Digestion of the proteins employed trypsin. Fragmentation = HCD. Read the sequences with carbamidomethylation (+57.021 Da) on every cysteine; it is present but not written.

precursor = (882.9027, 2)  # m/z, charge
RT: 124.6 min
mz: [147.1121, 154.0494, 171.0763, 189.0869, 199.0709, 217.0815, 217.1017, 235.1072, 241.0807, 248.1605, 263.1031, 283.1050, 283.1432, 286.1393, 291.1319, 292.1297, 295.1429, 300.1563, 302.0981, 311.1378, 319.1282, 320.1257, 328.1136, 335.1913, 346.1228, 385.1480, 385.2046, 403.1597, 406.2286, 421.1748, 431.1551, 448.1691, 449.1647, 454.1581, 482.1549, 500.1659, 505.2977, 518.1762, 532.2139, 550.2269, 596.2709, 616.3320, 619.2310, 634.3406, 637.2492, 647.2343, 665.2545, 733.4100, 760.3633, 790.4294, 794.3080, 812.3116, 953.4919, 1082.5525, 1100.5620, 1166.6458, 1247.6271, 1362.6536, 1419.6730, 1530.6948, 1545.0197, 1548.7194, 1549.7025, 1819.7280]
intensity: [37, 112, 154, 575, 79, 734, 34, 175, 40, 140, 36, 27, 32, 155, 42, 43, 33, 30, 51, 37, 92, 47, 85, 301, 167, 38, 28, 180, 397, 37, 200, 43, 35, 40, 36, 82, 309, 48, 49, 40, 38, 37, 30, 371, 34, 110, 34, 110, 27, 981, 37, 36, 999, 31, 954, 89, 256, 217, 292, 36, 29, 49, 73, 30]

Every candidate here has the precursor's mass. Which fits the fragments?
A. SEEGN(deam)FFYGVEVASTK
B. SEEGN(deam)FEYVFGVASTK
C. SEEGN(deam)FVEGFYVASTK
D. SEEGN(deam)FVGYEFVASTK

(A)
Match counts for b and y ions: 18 for A, 14 for B, 14 for C and 14 for D.

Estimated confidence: very high, 99%
Peak assignments: y1 147.1121, y2 248.1605, y3 335.1913, y4 406.2286, y5 505.2977, y6 634.3406, y7 733.4100, y8 790.4294, y9 953.4919, y10 1100.5620, y11 1247.6271, y12 1362.6536, y13 1419.6730, y14 1548.7194, b2 217.0815, b3 346.1228, b5 518.1762, b7 812.3116, y6-H2O 616.3320, y10-H2O 1082.5525, y14-H2O 1530.6948, b2-H2O 199.0709, b3-H2O 328.1136, b5-H2O 500.1659, b6-H2O 647.2343, a2 189.0869, int. N(deam)F-CO 235.1072, int. N(deam)F 263.1031, int. FY-CO 283.1432, int. GVE 286.1393, int. FF 295.1429, int. EVA 300.1563, int. EGN(deam) 302.0981, int. FY 311.1378, int. GN(deam)F 320.1257, int. GVEV 385.2046, int. EGN(deam)F 449.1647